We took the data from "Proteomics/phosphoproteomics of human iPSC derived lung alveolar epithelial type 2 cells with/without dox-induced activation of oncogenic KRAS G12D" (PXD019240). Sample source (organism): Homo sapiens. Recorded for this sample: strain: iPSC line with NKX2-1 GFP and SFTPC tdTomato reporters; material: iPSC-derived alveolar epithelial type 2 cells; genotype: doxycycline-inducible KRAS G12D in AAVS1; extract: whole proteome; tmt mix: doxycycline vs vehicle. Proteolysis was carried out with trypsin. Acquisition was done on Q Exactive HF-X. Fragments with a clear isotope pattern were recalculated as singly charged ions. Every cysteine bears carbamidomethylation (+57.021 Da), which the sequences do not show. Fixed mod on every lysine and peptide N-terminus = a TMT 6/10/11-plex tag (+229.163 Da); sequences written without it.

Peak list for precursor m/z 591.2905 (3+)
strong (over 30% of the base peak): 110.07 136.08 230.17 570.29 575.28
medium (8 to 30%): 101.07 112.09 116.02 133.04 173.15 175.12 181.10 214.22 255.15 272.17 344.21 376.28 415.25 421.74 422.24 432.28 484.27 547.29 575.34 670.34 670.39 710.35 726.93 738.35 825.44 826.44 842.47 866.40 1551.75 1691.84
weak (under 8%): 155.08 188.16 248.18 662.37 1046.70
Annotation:
175.12,y1
272.17,y2
575.34,y4
662.37,y5
344.21,b1
415.25,b2
575.28,b3
738.35,b4
866.40,b5
255.15,y2-NH3
842.47,y7-CH4SO
547.29,a3
710.35,a4
101.07,Q immonium
112.09,R-NH3 immonium
133.04,C(cam) immonium
136.08,Y immonium
230.17,tag ion
Assignment: NACYQPM[Oxidation]SFRPR, 0.99
Error: -0.0 ppm
Explained intensity: 57%
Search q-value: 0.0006